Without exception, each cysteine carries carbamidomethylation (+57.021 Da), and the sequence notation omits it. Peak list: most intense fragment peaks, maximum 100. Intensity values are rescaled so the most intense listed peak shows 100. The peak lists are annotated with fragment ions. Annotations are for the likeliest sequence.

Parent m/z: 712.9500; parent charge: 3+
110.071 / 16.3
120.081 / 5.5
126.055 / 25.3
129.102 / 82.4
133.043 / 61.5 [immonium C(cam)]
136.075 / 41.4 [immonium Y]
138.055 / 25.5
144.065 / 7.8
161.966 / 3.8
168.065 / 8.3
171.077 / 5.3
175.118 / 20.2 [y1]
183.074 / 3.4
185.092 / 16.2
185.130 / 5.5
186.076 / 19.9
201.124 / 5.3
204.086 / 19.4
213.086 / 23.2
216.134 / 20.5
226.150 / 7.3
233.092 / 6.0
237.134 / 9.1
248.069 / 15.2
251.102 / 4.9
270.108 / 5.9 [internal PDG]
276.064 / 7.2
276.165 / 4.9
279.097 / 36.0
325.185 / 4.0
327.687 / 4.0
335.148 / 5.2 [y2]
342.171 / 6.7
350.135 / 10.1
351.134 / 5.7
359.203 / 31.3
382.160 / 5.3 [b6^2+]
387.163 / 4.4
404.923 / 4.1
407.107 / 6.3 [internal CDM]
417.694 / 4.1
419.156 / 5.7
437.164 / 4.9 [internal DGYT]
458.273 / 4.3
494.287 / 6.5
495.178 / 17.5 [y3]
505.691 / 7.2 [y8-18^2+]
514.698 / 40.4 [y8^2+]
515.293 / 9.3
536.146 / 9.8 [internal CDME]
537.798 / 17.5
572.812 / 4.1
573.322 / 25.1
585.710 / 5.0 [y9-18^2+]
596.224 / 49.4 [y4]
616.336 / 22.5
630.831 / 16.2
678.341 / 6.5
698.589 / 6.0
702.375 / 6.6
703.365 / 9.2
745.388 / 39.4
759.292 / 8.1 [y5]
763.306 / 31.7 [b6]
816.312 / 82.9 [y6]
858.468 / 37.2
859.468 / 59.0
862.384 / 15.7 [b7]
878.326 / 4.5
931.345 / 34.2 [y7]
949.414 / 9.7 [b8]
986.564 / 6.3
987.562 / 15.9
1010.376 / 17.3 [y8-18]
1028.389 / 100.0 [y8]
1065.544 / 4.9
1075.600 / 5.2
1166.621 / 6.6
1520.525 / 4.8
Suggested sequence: VKCDMEVSCPDGYTCCR (very high)
Protein match: Progranulin (GRN, P28799)
Location: 282-298
Organism: Homo sapiens
Observed mass: 2135.828 Da
Stretches of unproven order: V1-E6

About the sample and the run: Origin (species): Homo sapiens. The sample: material: urine; clinical group: healthy; extract: protein fraction (ultrafiltration retentate, digested); fraction: fraction 6; method: LC-MS/MS, Q Exactive. The data were collected using HCD fragmentation.